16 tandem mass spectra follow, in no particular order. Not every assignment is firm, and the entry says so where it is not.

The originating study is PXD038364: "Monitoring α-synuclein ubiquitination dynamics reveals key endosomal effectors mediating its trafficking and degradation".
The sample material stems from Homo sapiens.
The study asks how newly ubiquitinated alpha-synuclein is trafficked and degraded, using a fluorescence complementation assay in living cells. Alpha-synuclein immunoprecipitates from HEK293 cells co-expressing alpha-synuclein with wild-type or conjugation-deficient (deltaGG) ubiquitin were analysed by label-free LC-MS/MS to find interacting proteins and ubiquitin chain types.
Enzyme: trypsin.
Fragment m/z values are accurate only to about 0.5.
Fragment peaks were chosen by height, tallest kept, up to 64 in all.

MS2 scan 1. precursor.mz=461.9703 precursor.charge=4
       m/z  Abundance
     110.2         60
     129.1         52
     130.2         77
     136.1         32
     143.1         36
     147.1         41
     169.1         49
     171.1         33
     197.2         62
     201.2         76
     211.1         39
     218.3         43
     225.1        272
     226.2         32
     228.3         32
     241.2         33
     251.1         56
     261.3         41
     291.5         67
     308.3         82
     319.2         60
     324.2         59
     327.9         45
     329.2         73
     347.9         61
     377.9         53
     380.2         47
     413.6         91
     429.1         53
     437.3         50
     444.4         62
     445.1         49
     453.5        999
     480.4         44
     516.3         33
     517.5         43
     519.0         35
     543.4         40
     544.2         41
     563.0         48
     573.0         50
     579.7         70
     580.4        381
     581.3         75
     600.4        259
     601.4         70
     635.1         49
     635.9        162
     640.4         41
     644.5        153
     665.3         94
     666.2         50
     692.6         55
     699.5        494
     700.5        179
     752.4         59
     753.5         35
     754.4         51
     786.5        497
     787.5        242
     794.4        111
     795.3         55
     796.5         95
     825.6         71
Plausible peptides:
1. IHEGC[+125.0477]EEPATHNALAK (90%)
Taxon: Homo sapiens
Fragment matches: y1 = 147.1, y2 = 218.3, y5 = 516.3, y7 = 754.4, y8 = 825.6, y8^2+ = 413.6, y9^3+ = 308.3, b2 = 251.1, b3 = 380.2, b4 = 437.3, b6 = 794.4, b5 or b11^2+ = 665.3, b6 iso1 = 795.3

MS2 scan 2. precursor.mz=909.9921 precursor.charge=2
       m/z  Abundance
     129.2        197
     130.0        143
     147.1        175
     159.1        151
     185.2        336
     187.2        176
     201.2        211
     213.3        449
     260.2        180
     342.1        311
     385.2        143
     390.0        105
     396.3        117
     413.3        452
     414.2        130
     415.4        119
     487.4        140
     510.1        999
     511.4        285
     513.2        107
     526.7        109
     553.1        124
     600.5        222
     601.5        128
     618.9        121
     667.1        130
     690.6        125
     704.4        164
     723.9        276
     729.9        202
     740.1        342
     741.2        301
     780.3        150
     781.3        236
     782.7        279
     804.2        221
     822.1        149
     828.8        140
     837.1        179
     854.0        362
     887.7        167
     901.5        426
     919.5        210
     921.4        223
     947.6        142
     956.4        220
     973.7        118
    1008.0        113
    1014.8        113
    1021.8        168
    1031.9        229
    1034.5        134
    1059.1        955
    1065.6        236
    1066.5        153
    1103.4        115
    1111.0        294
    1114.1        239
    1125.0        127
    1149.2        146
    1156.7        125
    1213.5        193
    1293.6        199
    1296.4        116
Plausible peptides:
1. LVEALC[+125.0477]AEHQINLIK (90%)
Taxon: Homo sapiens
Fragment matches: y1 = 147.1, y2 = 260.2, y4 = 487.4, y5 = 600.5, y9 = 1065.6, y10 = 1293.6, y13^2+ = 804.2, b2 = 213.3, b3 = 342.1, b4 = 413.3, b14^2+ = 837.1, y1-18 = 129.2, a2 = 185.2, a4 = 385.2, b4 iso1 = 414.2, y9 iso1 = 1066.5

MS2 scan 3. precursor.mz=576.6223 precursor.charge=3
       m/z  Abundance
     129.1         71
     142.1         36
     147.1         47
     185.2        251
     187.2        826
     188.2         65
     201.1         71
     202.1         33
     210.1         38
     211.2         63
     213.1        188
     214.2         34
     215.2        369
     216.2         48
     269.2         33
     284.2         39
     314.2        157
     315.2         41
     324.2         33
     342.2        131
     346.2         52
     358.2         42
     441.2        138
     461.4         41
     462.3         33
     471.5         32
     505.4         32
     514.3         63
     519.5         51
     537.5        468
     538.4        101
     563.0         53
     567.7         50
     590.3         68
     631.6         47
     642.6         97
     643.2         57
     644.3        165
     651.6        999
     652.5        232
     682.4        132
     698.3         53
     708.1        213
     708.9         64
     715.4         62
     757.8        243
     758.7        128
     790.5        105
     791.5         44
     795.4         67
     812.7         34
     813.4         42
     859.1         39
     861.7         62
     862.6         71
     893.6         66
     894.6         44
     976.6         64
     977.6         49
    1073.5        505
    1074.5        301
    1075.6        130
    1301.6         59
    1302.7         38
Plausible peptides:
1. DVVIC[+125.0477]PDASLEDAKK (90%)
Taxon: Homo sapiens
Fragment matches: y1 = 147.1, y3 = 346.2, y4 = 461.4, y5 = 590.3, y7 = 790.5, y9 = 976.6, y10 = 1073.5, y10^2+ = 537.5, y11 = 1301.6, y11^2+ = 651.6, y12^2+ = 708.1, y13^2+ = 757.8, b2 = 215.2, b3 = 314.2, y1-18 = 129.1, y11-18^2+ = 642.6, a2 = 187.2, y9 iso1 = 977.6, y10 iso1 = 1074.5, y11 iso1 = 1302.7

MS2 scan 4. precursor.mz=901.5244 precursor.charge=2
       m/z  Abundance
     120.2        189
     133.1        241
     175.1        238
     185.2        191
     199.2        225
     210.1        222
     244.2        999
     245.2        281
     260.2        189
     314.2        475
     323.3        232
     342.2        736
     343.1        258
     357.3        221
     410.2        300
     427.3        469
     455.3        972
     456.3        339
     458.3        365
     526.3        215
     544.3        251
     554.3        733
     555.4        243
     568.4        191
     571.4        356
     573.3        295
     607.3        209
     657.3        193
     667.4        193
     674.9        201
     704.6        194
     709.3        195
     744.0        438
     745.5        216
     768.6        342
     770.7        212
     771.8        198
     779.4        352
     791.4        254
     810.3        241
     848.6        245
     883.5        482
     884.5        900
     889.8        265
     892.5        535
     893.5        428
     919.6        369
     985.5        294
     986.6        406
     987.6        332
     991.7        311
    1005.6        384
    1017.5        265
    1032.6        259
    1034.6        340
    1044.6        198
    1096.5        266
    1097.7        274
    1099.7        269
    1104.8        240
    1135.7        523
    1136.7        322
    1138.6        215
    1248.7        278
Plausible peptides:
1. C[+125.0477]ILVITWIQHLIPK (90%)
Taxon: Homo sapiens
Fragment matches: y2 = 244.2, y3 = 357.3, y5 = 607.3, y7 = 848.6, y8 = 1034.6, y9 = 1135.7, y9^2+ = 568.4, y10 = 1248.7, b2 = 342.2, b3 = 455.3, b4 = 554.3, b5 = 667.4, a2 = 314.2, a3 = 427.3, a4 = 526.3, precursor-18^2+ = 892.5, b3 iso1 = 456.3, b4 iso1 = 555.4, y9 iso1 = 1136.7

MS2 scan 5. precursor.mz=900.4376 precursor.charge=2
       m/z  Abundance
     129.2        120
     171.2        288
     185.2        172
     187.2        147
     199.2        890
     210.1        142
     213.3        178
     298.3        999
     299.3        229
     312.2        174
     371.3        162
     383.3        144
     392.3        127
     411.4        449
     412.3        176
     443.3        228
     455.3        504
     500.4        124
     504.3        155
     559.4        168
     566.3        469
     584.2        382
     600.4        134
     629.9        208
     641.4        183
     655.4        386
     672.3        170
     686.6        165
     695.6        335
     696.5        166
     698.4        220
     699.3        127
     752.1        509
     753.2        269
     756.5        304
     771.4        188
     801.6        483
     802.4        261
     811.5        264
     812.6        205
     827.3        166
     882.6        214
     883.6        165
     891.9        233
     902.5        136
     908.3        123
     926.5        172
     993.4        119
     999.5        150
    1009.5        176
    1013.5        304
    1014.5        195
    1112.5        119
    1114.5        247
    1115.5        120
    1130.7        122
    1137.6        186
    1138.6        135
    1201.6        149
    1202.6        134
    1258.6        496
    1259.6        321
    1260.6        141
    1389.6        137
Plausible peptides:
1. VVVLMGSTSDLGHC[+125.0477]EK (90%)
Taxon: Homo sapiens
Fragment matches: y3 = 504.3, y4 = 641.4, y5 = 698.4, y6 = 811.5, y7 = 926.5, y8 = 1013.5, y9 = 1114.5, y10 = 1201.6, y11 = 1258.6, y11^2+ = 629.9, y12 = 1389.6, y12^2+ = 695.6, y13^2+ = 752.1, y14^2+ = 801.6, b2 = 199.2, b3 = 298.3, b4 = 411.4, y1-18 = 129.2, a2 = 171.2, a4 = 383.3, b4 iso1 = 412.3, y5 iso1 = 699.3, y8 iso1 = 1014.5, y9 iso1 = 1115.5, y10 iso1 = 1202.6, y11 iso1 = 1259.6

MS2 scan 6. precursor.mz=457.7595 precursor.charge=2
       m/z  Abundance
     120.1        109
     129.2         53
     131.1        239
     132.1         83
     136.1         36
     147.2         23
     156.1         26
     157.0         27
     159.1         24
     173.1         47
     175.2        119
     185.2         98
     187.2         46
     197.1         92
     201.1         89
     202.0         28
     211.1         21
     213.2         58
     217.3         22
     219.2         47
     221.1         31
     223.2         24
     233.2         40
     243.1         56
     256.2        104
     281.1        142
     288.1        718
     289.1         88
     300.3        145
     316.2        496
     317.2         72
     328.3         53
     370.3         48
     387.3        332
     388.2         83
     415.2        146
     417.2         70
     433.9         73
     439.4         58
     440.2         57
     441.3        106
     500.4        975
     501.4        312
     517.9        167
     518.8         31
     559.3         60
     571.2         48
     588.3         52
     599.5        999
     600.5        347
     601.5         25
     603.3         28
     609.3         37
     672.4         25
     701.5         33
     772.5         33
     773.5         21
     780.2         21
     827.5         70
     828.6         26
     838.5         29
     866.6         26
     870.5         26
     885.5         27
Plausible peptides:
1. SC[+125.0477]VIVIR (70%)
2. SC[+125.0477]VIVLR (15%)
Fragment matches (first sequence): y1 = 175.2, y3 = 387.3, y4 = 500.4, y5 = 599.5, y5^2+ = 300.3, y6 = 827.5, b2 = 316.2, b3 = 415.2, y3-17 = 370.3, b5-18 = 609.3, a2 = 288.1, y3 iso1 = 388.2, y4 iso1 = 501.4, y5 iso1 = 600.5, y6 iso1 = 828.6

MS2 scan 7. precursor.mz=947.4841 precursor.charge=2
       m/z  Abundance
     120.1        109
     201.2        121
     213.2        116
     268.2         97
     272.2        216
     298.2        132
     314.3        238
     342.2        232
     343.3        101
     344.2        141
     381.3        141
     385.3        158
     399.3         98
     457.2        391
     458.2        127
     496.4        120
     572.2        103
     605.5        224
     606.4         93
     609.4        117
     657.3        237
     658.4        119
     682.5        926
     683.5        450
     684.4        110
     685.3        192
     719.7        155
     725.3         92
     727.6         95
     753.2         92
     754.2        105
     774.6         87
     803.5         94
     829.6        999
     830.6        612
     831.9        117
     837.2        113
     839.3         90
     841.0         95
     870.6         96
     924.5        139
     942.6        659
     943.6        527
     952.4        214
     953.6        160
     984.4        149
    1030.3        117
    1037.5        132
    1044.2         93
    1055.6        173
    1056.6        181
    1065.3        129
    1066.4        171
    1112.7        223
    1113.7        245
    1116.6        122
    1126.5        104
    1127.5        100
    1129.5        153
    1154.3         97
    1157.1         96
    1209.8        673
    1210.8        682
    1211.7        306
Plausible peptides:
1. LC[+125.0477]DC[+125.0477]PGLIFPSLLPR (90%)
Taxon: Homo sapiens
Fragment matches: y2 = 272.2, y3 = 385.3, y6 = 682.5, y7 = 829.6, y8 = 942.6, y9 = 1055.6, y10 = 1112.7, y11 = 1209.8, y11^2+ = 605.5, y12^2+ = 719.7, b2 = 342.2, b3 = 457.2, b4 = 685.3, b6 = 839.3, b7 = 952.4, a2 = 314.3, a4 = 657.3, a8 = 1037.5, Imm-F = 120.1, b3 iso1 = 458.2, y6 iso1 = 683.5, y7 iso1 = 830.6, b7 iso1 = 953.6

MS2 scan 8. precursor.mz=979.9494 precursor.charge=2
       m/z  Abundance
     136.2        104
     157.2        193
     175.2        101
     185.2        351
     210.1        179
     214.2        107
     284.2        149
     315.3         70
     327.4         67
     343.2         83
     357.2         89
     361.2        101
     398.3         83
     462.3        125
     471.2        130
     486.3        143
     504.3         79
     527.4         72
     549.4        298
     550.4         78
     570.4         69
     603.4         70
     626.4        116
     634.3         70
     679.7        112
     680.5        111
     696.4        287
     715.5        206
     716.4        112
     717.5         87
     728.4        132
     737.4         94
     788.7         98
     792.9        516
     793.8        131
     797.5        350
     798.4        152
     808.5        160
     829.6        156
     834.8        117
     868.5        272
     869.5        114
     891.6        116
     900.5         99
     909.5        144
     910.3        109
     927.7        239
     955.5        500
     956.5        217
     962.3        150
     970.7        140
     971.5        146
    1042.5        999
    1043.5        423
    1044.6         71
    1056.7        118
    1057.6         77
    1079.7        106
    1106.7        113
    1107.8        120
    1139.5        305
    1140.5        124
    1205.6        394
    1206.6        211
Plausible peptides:
1. ALVNC[+125.0477]QYSSATFSTGER (90%)
Taxon: Homo sapiens
Fragment matches: y1 = 175.2, y3 = 361.2, y4 = 462.3, y5 = 549.4, y6 = 696.4, y7 = 797.5, y8 = 868.5, y9 = 955.5, y10 = 1042.5, y11 = 1205.6, y11^2+ = 603.4, b2 = 185.2, b3 = 284.2, b4 = 398.3, b5 = 626.4, y3-18 = 343.2, b6-17 = 737.4, b7-17 = 900.5, a2 or y1-18 = 157.2, Imm-Y = 136.2, y5 iso1 = 550.4, y7 iso1 = 798.4, y8 iso1 = 869.5, y9 iso1 = 956.5, y10 iso1 = 1043.5, y11 iso1 = 1206.6

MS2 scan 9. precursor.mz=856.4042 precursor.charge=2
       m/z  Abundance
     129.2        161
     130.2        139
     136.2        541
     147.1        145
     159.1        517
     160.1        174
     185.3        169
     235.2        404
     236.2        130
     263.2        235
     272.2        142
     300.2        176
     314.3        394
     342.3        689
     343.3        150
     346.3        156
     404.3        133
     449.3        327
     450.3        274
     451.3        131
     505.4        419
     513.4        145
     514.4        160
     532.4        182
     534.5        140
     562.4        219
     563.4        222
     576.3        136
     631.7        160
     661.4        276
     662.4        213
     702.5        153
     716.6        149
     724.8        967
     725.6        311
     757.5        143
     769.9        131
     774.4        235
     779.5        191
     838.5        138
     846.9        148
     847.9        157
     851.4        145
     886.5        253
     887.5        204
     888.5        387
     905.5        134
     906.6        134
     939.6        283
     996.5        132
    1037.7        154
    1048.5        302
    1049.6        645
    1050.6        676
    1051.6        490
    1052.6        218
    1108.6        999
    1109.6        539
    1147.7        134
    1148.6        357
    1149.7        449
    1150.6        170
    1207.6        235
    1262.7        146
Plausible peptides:
1. LC[+125.0477]YVGYNIEQEQK (90%)
Taxon: Homo sapiens
Fragment matches: y1 = 147.1, y3 = 404.3, y4 = 532.4, y6 = 774.4, y7 = 888.5, y9 = 1108.6, y10 = 1207.6, b2 = 342.3, b3 = 505.4, y1-18 = 129.2, y4-18 = 514.4, a2 = 314.3, a4 = 576.3, y5 or b5 = 661.4, y8 or b8 = 1051.6, Imm-Y = 136.2, y9 iso1 = 1109.6

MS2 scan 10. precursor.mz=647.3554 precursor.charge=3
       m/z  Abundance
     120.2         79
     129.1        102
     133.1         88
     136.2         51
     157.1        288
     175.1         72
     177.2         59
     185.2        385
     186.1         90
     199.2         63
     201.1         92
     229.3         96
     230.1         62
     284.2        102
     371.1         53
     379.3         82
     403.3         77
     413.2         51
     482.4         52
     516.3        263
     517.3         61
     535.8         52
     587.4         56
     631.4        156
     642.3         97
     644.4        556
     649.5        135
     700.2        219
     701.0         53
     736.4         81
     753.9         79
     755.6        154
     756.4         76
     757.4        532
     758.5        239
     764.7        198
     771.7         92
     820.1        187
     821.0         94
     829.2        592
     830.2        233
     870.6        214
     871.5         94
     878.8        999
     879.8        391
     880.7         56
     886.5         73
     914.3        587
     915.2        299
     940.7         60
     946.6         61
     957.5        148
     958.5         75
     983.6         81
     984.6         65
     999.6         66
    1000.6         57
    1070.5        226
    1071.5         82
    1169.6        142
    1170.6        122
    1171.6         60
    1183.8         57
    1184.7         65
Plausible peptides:
1. LAVEETKGELLLQLC[+125.0477]R (90%)
Taxon: Homo sapiens
Fragment matches: y1 = 175.1, y2 = 403.3, y3 = 516.3, y4 = 644.4, y5 = 757.4, y5^2+ = 379.3, y6 = 870.6, y7 = 983.6, y9 = 1169.6, y11^2+ = 700.2, y12^2+ = 764.7, y13^2+ = 829.2, y14^2+ = 878.8, y15^2+ = 914.3, b2 = 185.2, b3 = 284.2, b4 = 413.2, b9 = 957.5, b10 = 1070.5, b10^2+ = 535.8, b11 = 1183.8, y12-18^2+ = 755.6, y13-18^2+ = 820.1, y1-18 or a2 = 157.1, y3 iso1 = 517.3, y5 iso1 = 758.5, y6 iso1 = 871.5, b9 iso1 = 958.5, b10 iso1 = 1071.5, y9 iso1 = 1170.6

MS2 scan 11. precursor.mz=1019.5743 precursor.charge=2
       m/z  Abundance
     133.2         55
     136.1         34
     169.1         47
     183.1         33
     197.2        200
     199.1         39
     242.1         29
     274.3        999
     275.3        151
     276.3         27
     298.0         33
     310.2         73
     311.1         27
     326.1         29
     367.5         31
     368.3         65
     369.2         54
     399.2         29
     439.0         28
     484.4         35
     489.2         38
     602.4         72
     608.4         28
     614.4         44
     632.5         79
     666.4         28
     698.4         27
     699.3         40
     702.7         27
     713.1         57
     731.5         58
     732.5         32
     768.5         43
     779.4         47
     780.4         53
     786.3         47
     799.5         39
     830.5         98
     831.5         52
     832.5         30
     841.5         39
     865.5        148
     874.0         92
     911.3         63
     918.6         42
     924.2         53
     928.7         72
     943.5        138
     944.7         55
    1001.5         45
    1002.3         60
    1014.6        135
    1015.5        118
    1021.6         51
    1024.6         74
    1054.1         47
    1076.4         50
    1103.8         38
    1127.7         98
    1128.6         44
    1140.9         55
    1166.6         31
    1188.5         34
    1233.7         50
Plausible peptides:
1. VPIPC[+125.0477]YLIALVVGALESR (90%)
Taxon: Homo sapiens
Fragment matches: y6 = 632.5, y7 = 731.5, y8 = 830.5, y9 = 943.5, y10 = 1014.6, y11 = 1127.7, b2 = 197.2, b3 = 310.2, b8 = 1024.6, y6-18 = 614.4, b6-18 = 780.4, a2 = 169.1, Imm-Y = 136.1, y7 iso1 = 732.5, y8 iso1 = 831.5, y11 iso1 = 1128.6

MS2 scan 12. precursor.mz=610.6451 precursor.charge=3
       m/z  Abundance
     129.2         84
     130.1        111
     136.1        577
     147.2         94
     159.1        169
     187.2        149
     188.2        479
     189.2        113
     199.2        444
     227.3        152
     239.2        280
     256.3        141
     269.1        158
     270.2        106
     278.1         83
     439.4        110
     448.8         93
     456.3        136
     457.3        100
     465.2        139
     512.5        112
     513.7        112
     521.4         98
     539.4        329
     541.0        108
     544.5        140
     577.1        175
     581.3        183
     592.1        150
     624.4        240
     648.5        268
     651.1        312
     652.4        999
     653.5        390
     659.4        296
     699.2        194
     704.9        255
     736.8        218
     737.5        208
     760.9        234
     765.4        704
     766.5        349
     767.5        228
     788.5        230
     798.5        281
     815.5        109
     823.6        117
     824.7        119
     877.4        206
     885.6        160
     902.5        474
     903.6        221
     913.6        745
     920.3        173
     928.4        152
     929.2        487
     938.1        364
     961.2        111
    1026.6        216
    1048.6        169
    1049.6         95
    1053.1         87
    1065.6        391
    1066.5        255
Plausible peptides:
1. RGPC[+125.0477]IIYNEDNGIIK (90%)
Taxon: Homo sapiens
Fragment matches: y1 = 147.2, y3^2+ = 187.2, y5 = 544.5, y6 = 659.4, y7 = 788.5, y8 = 902.5, y9 = 1065.6, b4 = 539.4, b5 = 652.4, b6 = 765.4, y1-17 = 130.1, y9-17 = 1048.6, a5 = 624.4, a6 = 737.5, a1 or y1-18 = 129.2, Imm-Y = 136.1, b5 iso1 = 653.5, b6 iso1 = 766.5, y8 iso1 = 903.6, y9-17 iso1 = 1049.6, y9 iso1 = 1066.5

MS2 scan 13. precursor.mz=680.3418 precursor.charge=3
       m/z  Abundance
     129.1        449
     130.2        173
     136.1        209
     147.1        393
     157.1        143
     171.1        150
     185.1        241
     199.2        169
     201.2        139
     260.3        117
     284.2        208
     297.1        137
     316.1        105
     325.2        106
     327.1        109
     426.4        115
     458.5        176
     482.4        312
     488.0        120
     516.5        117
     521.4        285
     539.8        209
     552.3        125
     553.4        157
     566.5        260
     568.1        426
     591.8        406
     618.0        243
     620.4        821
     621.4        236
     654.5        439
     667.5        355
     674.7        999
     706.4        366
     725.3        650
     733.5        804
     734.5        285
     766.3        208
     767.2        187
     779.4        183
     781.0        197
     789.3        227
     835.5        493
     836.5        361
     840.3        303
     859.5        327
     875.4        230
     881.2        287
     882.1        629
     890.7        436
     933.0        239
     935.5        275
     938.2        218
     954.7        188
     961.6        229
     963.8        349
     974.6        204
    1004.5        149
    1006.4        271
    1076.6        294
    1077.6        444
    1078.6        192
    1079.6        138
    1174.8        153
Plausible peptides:
1. [-17.0265]-QGRPVVIC[+125.0477]DKEDTETIK (90%)
Taxon: Homo sapiens
Fragment matches: y1 = 147.1, y2 = 260.3, y6 = 706.4, y7 = 835.5, y8^2+ = 482.4, y9^2+ = 539.8, b3 = 325.2, b5 = 521.4, b6 = 620.4, b7 = 733.5, b8 = 961.6, b9 = 1076.6, b11^2+ = 667.5, b12^2+ = 725.3, b14^2+ = 840.3, b15^2+ = 890.7, y1-18 = 129.1, b16-18^2+ = 938.2, precursor-18^3+ = 674.7, b6 iso1 = 621.4, b7 iso1 = 734.5

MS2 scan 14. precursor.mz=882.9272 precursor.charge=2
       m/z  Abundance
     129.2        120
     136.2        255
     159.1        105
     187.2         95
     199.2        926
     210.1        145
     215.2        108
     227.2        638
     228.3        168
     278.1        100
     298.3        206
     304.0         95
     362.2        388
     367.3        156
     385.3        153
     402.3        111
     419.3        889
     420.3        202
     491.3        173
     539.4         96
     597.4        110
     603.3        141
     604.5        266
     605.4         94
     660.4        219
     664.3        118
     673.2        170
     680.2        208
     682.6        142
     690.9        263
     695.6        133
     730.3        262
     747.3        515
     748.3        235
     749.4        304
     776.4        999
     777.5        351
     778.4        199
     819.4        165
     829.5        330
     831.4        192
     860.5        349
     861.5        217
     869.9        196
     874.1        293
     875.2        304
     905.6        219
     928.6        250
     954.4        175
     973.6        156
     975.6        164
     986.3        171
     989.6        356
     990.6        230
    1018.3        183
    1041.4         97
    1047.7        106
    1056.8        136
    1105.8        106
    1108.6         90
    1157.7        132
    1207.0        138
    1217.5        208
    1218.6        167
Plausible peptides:
1. LIASYC[+125.0477]NVGDIEGASK (90%)
Taxon: Homo sapiens
Fragment matches: y4 = 362.2, y5 = 491.3, y6 = 604.5, y9 = 875.2, y10 = 989.6, y11 = 1217.5, y12^2+ = 690.9, b2 = 227.2, b3 = 298.3, b4 = 385.3, y1-18 = 129.2, b4-18 = 367.3, a2 = 199.2, y8 or b6 = 776.4, precursor-18^2+ = 874.1, Imm-Y = 136.2, y6 iso1 = 605.4, y10 iso1 = 990.6, y11 iso1 = 1218.6

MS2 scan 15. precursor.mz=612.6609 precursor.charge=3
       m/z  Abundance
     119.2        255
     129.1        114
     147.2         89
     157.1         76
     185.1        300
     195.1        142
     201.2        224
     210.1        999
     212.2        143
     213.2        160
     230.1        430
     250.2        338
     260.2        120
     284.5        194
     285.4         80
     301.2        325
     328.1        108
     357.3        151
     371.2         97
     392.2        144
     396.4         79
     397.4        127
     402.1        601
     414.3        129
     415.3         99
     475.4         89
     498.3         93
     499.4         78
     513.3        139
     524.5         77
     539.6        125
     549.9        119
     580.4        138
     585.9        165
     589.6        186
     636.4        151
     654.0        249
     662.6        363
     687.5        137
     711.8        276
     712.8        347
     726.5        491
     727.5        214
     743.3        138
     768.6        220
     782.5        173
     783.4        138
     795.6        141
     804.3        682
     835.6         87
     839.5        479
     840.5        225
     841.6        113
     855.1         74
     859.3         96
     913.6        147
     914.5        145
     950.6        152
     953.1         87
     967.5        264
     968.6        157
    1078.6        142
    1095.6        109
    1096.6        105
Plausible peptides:
1. TQAIVC[+125.0477]QQLDLTHLK (90%)
Taxon: Homo sapiens
Fragment matches: y1 = 147.2, y2 = 260.2, y3 = 397.4, y4 = 498.3, y6 = 726.5, y7 = 839.5, y8 = 967.5, y9 = 1095.6, y10^2+ = 662.6, y12^2+ = 768.6, y13^2+ = 804.3, b2 = 230.1, b3 = 301.2, b4 = 414.3, b5 = 513.3, y1-18 = 129.1, y9-17 = 1078.6, b2-18 = 212.2, y6 iso1 = 727.5, y7 iso1 = 840.5, y8 iso1 = 968.6

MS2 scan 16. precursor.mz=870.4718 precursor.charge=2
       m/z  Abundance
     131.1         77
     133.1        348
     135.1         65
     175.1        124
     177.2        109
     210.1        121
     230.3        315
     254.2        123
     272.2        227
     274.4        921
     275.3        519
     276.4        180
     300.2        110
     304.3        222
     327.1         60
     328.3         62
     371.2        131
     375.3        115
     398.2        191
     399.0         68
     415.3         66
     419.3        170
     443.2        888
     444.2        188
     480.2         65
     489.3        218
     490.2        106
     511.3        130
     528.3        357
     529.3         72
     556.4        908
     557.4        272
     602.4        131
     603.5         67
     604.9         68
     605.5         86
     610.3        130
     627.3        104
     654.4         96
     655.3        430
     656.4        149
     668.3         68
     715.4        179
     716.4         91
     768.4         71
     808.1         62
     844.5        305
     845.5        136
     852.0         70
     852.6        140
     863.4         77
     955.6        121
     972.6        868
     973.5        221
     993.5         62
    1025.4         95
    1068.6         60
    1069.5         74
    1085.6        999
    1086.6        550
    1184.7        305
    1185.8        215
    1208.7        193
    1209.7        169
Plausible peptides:
1. C[+125.0477]VDLVIQELINTVR (90%)
Taxon: Homo sapiens
Fragment matches: y1 = 175.1, y2 = 274.4, y3 = 375.3, y4 = 489.3, y5 = 602.4, y6 = 715.4, y7 = 844.5, y8 = 972.6, y9 = 1085.6, y10 = 1184.7, b2 = 328.3, b3 = 443.2, b4 = 556.4, b5 = 655.3, b6 = 768.4, b8 = 1025.4, y9-17 = 1068.6, a2 = 300.2, a3 = 415.3, a4 = 528.3, a5 = 627.3, b3 iso1 = 444.2, b4 iso1 = 557.4, y5 iso1 = 603.5, b5 iso1 = 656.4, y6 iso1 = 716.4, y7 iso1 = 845.5, y8 iso1 = 973.5, y9 iso1 = 1086.6, y10 iso1 = 1185.8